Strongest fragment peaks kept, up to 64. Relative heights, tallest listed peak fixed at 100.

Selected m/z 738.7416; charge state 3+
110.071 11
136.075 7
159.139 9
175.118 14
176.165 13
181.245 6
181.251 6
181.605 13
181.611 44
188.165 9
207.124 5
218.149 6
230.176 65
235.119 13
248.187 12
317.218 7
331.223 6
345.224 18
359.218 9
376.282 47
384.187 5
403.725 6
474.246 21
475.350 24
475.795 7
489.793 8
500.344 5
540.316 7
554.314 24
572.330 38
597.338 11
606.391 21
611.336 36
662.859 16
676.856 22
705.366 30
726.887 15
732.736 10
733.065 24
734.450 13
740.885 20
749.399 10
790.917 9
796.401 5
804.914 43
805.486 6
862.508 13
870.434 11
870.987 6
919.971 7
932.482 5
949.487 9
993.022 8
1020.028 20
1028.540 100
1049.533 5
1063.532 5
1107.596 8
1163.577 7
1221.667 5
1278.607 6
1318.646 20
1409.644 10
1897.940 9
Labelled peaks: 376.28 is y1 +K(tmt), 475.35 is y2 +V, 606.39 is y3 +M, 734.45 is y4 +Q, 805.49 is y5 +A, 862.51 is y6 +G, 1107.60 is y8 +NM, 870.99 is y11^2 +K(tmt)FE, 359.22 is b1 +(tmt)-E, 474.25 is b2 +D, 489.79 is b4^2 +K(tmt)F, 554.31 is b5^2 +E, 1221.67 is b6 +N, 611.34 is b6^2, 676.86 is b7^2 +M, 705.37 is b8^2 +G, 740.89 is b9^2 +A, 804.91 is b10^2 +Q, 870.43 is b11^2 +M, 919.97 is b12^2 +V, 796.40 is b10-17^2, 331.22 is a1, 732.74 is precursor-18^3, 733.07 is precursor-17^3
Candidate sequences:
1) (tmt)-EDK(tmt)FENMGAQMVK(tmt) (prob. 99%)
Molecular formula: C88[13C]12H163N20[15N]3O28S2 | Monoisotopic mass: 2213.1793 Da | Precursor mass error: +10.7 ppm | Cleavages seen: 11 of 12 | Organism: Escherichia coli | Peptide ends: one end was not made by the enzyme | Order taken from the database: K3-F4

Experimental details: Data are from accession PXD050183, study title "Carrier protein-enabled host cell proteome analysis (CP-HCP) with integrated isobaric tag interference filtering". Organism(s): Escherichia coli. Recorded for this sample: strain: DH5-alpha; material: cell lysate digest; medium: LB broth. The protease here was trypsin. Which instrument and fragmentation? Orbitrap Fusion and HCD.